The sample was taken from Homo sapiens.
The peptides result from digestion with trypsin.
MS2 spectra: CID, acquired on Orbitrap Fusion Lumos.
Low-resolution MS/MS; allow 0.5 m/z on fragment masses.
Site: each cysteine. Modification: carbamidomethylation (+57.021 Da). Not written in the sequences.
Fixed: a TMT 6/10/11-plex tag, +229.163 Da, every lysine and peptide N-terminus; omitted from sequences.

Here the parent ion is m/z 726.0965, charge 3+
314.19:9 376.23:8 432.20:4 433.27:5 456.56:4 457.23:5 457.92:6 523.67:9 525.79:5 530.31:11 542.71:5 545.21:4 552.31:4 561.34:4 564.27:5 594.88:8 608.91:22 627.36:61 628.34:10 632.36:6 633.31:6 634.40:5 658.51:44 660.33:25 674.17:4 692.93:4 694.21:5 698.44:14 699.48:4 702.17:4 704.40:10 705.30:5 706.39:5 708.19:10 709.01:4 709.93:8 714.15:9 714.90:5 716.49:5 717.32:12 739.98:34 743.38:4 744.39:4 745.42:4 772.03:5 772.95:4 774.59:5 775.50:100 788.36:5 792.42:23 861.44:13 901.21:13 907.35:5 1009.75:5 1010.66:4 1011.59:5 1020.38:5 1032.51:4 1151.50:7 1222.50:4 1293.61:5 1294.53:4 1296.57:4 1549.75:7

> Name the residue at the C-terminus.
Lysine, i.e. K.

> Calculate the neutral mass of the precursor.
Evaluating 3 × (m/z − 1.00728) gives 2175.268 Da.

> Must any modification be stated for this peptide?
No modifications to list.

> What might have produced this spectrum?
SGKWEGLVYAPPGK
Match confidence: 99%

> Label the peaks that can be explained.
314.19 (y4^2), 376.23 (y1), 433.27 (y2), 523.67 (b5^2), 530.31 (y3), 552.31 (b6^2), 608.91 (b7^2), 627.36 (y4), 628.34 (y4 isotope), 658.51 (b8^2), 698.44 (y5), 699.48 (y5 isotope), 739.98 (b9^2), 775.50 (b10^2), 861.44 (y6), 901.21 (b13^2), 1549.75 (b10)

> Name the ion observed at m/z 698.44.
That peak, m/z 698.44, is y5: the last 5 residues (APPGK), charge 1+.

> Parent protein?
Thyroid hormone receptor-associated protein 3 (THRAP3, Q9Y2W1), residues 468 to 481.

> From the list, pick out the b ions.
b5, b6, b7, b8, b9, b10 and b13.